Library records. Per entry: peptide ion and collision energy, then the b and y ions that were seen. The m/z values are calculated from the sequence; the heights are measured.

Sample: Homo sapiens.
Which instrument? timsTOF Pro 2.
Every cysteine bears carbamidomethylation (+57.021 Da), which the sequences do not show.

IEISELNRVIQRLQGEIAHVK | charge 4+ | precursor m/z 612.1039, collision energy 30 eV
mz[243.1339] = 606 "b2"
mz[356.2180] = 94 "b3"
mz[383.2401] = 795 "y3"
mz[443.2500] = 724 "b4"
mz[454.2773] = 464 "y4"
mz[572.2926] = 747 "b5"
mz[685.3767] = 739 "b6"
mz[696.4039] = 653 "y6"
mz[753.4254] = 401 "y7"
mz[940.0234] = 999 "b16^2"
mz[994.5680] = 173 "y9"
mz[996.5655] = 795 "b17^2"
mz[1032.0840] = 480 "b18^2"
mz[1045.5951] = 566 "y18^2"

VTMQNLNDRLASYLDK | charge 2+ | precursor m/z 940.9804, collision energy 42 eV
mz[262.1397] = 634 "y2"
mz[375.2238] = 914 "y3"
mz[460.2224] = 682 "b4"
mz[538.2872] = 950 "y4"
mz[574.2654] = 950 "b5"
mz[625.3192] = 840 "y5"
mz[687.3494] = 573 "b6"
mz[696.3563] = 536 "y6"
mz[801.3923] = 853 "b7"
mz[809.4404] = 548 "y7"
mz[916.4193] = 804 "b8"
mz[965.5414] = 767 "y8"
mz[1072.5204] = 597 "b9"
mz[1185.6045] = 122 "b10"
mz[1194.6113] = 731 "y10"
mz[1256.6416] = 792 "b11"
mz[1307.6954] = 280 "y11"
mz[1343.6736] = 378 "b12"
mz[1421.7383] = 634 "y12"
mz[1506.7369] = 183 "b13"
mz[1549.7969] = 268 "y13"
mz[1619.8210] = 999 "b14"

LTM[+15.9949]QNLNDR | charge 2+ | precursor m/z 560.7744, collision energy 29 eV
mz[404.1888] = 214 "y3"
mz[490.2330] = 722 "b4"
mz[517.2729] = 428 "y4"
mz[604.2759] = 616 "b5"
mz[631.3158] = 500 "y5"
mz[759.3744] = 999 "y6"
mz[906.4098] = 660 "y7"
mz[1007.4575] = 410 "y8"

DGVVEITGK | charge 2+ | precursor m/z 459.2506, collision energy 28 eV
mz[305.1819] = 527 "y3"
mz[418.2660] = 346 "y4"
mz[500.2351] = 162 "b5"
mz[547.3086] = 702 "y5"
mz[613.3192] = 239 "b6"
mz[646.3770] = 999 "y6"
mz[714.3668] = 141 "b7"
mz[745.4454] = 172 "y7"
mz[802.4669] = 218 "y8"

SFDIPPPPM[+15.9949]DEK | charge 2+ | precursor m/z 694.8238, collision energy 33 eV
mz[350.1347] = 362 "b3"
mz[463.2187] = 257 "b4"
mz[538.2177] = 111 "y4"
mz[560.2715] = 99 "b5"
mz[635.2705] = 199 "y5"
mz[657.3243] = 231 "b6"
mz[732.3232] = 175 "y6"
mz[829.3760] = 187 "y7"
mz[926.4288] = 999 "y8"
mz[1039.5128] = 222 "y9"

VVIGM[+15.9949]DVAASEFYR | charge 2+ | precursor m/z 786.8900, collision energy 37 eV
mz[369.2496] = 257 "b4"
mz[485.2507] = 549 "y3"
mz[516.2850] = 380 "b5"
mz[614.2933] = 70 "y4"
mz[631.3120] = 58 "b6"
mz[701.3253] = 304 "y5"
mz[730.3804] = 292 "b7"
mz[772.3624] = 999 "y6"
mz[801.4175] = 280 "b8"
mz[843.3995] = 491 "y7"
mz[872.4546] = 257 "b9"
mz[942.4680] = 473 "y8"
mz[959.4866] = 374 "b10"
mz[1057.4949] = 286 "y9"
mz[1204.5303] = 479 "y10"
mz[1261.5518] = 561 "y11"
mz[1374.6359] = 169 "y12"

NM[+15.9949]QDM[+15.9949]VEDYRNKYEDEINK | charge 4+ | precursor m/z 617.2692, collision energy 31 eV
mz[261.1557] = 218 "y2"
mz[262.0856] = 504 "b2"
mz[374.2398] = 254 "y3"
mz[390.1442] = 283 "b3"
mz[455.7113] = 312 "y7^2"
mz[503.2824] = 469 "y4"
mz[505.1711] = 449 "b4"
mz[618.3093] = 530 "y5"
mz[652.2065] = 501 "b5"
mz[654.8307] = 195 "y10^2"
mz[657.7581] = 205 "b10^2"
mz[714.7795] = 225 "b11^2"
mz[736.3624] = 736 "y11^2"
mz[747.3519] = 456 "y6"
mz[751.2750] = 648 "b6"
mz[778.8270] = 166 "b12^2"
mz[793.8759] = 582 "y12^2"
mz[858.3972] = 999 "y13^2"
mz[880.3175] = 156 "b7"
mz[907.9314] = 231 "y14^2"
mz[910.4153] = 189 "y7"
mz[924.8800] = 277 "b14^2"
mz[981.4491] = 211 "y15^2"
mz[982.3935] = 88 "b15^2"
mz[995.3445] = 234 "b8"
mz[1038.5103] = 182 "y8"
mz[1038.9625] = 111 "y16^2"
mz[1102.9918] = 218 "y17^2"
mz[1103.4568] = 133 "b17^2"
mz[1152.5531] = 176 "y9"
mz[1428.5519] = 124 "b11"

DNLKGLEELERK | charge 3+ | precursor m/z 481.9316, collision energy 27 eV
mz[230.0771] = 385 "b2"
mz[303.2139] = 229 "y2"
mz[321.1845] = 185 "b6^2"
mz[432.2565] = 349 "y3"
mz[458.7585] = 257 "y7^2"
mz[487.2693] = 357 "y8^2"
mz[528.2776] = 241 "b5"
mz[545.3406] = 538 "y4"
mz[551.3168] = 429 "y9^2"
mz[607.8588] = 999 "y10^2"
mz[641.3617] = 357 "b6"
mz[649.3409] = 341 "b11^2"
mz[664.8802] = 490 "y11^2"
mz[674.3832] = 309 "y5"
mz[770.4043] = 702 "b7"
mz[803.4258] = 521 "y6"
mz[899.4469] = 541 "b8"
mz[916.5098] = 269 "y7"
mz[973.5313] = 257 "y8"